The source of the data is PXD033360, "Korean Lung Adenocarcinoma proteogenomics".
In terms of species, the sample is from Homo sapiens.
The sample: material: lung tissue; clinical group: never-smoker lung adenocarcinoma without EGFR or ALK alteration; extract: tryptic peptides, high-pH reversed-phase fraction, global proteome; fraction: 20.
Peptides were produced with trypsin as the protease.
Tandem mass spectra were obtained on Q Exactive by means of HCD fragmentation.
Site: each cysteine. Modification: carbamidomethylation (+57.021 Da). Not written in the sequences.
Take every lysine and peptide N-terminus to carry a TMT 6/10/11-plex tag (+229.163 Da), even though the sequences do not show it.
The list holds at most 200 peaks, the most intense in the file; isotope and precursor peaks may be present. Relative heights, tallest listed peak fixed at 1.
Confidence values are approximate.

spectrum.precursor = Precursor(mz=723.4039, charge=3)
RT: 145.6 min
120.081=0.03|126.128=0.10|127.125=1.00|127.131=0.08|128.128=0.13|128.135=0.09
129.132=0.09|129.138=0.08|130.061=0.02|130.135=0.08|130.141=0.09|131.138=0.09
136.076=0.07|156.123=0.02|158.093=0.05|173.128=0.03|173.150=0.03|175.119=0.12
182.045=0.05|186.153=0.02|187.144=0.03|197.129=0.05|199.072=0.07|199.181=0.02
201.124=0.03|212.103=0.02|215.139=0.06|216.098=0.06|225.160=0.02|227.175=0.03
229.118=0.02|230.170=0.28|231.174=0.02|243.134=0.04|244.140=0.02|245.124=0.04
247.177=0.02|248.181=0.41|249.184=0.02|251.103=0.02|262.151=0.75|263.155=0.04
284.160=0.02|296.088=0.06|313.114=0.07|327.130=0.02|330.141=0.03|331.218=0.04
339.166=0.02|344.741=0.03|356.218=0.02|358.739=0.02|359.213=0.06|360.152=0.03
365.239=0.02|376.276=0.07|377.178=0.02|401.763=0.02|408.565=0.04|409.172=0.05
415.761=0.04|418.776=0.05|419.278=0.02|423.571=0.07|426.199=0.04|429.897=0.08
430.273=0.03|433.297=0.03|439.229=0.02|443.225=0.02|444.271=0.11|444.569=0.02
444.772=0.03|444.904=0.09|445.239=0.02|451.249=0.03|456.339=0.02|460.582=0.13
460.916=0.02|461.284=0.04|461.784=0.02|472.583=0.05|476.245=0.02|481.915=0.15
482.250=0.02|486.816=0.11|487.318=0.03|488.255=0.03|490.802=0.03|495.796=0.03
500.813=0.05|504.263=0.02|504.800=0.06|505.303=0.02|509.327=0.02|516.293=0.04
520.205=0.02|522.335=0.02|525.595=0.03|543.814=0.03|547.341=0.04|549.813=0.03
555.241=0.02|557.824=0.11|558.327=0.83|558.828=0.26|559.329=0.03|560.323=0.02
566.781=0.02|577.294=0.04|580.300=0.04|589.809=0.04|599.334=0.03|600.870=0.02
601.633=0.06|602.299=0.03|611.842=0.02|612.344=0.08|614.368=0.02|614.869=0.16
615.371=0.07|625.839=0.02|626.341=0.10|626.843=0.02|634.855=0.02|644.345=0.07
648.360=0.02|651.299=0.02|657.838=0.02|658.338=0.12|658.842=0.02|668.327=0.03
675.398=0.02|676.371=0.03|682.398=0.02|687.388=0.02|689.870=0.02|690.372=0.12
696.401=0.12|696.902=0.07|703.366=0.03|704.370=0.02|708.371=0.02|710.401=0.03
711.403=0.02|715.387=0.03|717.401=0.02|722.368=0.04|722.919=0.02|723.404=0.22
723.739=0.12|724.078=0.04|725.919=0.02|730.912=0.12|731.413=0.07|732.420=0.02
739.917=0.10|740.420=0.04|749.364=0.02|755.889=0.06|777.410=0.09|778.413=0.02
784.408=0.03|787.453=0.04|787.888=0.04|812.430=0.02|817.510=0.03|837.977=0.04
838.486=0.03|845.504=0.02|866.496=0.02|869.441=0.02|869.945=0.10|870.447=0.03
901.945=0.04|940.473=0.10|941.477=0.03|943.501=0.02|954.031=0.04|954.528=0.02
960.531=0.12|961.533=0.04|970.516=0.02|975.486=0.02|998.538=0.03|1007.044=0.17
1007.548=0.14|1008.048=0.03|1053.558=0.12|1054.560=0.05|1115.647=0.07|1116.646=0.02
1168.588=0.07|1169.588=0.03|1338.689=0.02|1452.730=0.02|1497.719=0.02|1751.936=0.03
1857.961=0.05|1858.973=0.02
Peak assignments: 175.119 (y1 +R); 262.151 (y2 +S); 377.178 (y3 +D); 476.245 (y4 +V); 577.294 (y5 +T); 690.372 (y6 +L); 777.410 (y7 +S); 940.473 (y8 +Y); 1053.558 (y9 +I); 1168.588 (y10 +D); 1338.689 (y12 +GI); 1452.730 (y13 +N); 359.213 (b1 +E); 358.739 (b2(2+) +K); 415.761 (b3(2+) +N); 444.271 (b4(2+) +G); 500.813 (b5(2+) +I); 1115.647 (b6 +D); 558.327 (b6(2+)); 614.869 (b7(2+) +I); 696.401 (b8(2+) +Y); 739.917 (b9(2+) +S); 954.031 (b13(2+)); 158.093 (y1-NH3); 244.140 (y2-H2O); 245.124 (y2-NH3); 360.152 (y3-NH3); 549.813 (b6-NH3(2+)); 730.912 (b9-H2O(2+)); 787.453 (b10-H2O(2+)); 837.977 (b11-H2O(2+)); 331.218 (a1); 717.401 (precursor-H2O(3+)); 723.404 (precursor(3+)); 173.128 (int. SL-CO); 187.144 (int. LT-CO); 197.129 (int. LT-H2O); 201.124 (int. SL); 215.139 (int. LT); 229.118 (int. ID); 251.103 (int. YS); 136.076 (imm(Y)); 230.170 (tag ion); 126.128 (reporter); 127.125 (reporter); 127.131 (reporter); 128.128 (reporter); 128.135 (reporter); 129.132 (reporter); 129.138 (reporter); 130.135 (reporter); 130.141 (reporter); 131.138 (reporter); 231.174 (tag ion 13C); 263.155 (y2 13C); 444.772 (b4(2+) 13C); 558.828 (b6(2+) 13C); 559.329 (b6(2+) 13C2); 615.371 (b7(2+) 13C); 696.902 (b8(2+) 13C); 723.739 (precursor(3+) 13C); 724.078 (precursor(3+) 13C2); 731.413 (b9-H2O(2+) 13C); 740.420 (b9(2+) 13C); 778.413 (y7 13C); 838.486 (b11-H2O(2+) 13C); 941.477 (y8 13C); 954.528 (b13(2+) 13C); 1054.560 (y9 13C); 1116.646 (b6 13C); 1169.588 (y10 13C)
Possible identities:
- EKNGIDIYSLTVDSR, 99%
Modified residues: only the fixed ones
Elemental formula: C89[13C]8H160N22[15N]2O31
Precursor mass error: +0.4 ppm
Bonds covered: 14 of 14
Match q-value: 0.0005
Observed mass: 2167.190 Da